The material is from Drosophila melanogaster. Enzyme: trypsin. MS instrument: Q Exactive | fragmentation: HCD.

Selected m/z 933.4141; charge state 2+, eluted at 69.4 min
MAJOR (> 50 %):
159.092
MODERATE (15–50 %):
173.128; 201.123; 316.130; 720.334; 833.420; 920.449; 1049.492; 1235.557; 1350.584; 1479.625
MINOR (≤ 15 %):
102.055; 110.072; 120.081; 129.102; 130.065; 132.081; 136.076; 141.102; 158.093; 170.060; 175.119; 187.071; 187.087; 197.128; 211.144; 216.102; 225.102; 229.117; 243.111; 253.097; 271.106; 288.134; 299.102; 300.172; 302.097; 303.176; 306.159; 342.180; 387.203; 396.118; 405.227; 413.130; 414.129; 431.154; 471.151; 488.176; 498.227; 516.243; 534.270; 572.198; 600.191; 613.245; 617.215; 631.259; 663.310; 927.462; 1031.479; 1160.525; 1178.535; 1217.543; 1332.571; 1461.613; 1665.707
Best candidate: SIWEDGEESLGEEVMR (0.99)
PTMs: none
Error: -0.7 ppm
Explained intensity: 79%
Cleavages seen: 14 of 15
Protein's organism: Drosophila melanogaster
Peak identities: 175.12 is y1, 306.16 is y2, 405.23 is y3, 534.27 is y4, 663.31 is y5, 720.33 is y6, 833.42 is y7, 920.45 is y8, 1049.49 is y9, 1178.54 is y10, 1235.56 is y11, 1350.58 is y12, 1479.63 is y13, 1665.71 is y14, 201.12 is b2, 387.20 is b3, 516.24 is b4, 1461.61 is b13, 158.09 is y1-NH3, 1031.48 is y9-H2O, 1160.53 is y10-H2O, 1217.54 is y11-H2O, 173.13 is a2, 187.07 is internal GE, 229.12 is internal EV, 288.13 is internal WE-CO, 300.17 is internal IW, 302.10 is internal EDG, 316.13 is internal WE, 431.15 is internal WED, 488.18 is internal WEDG, 102.06 is E immonium, 159.09 is W immonium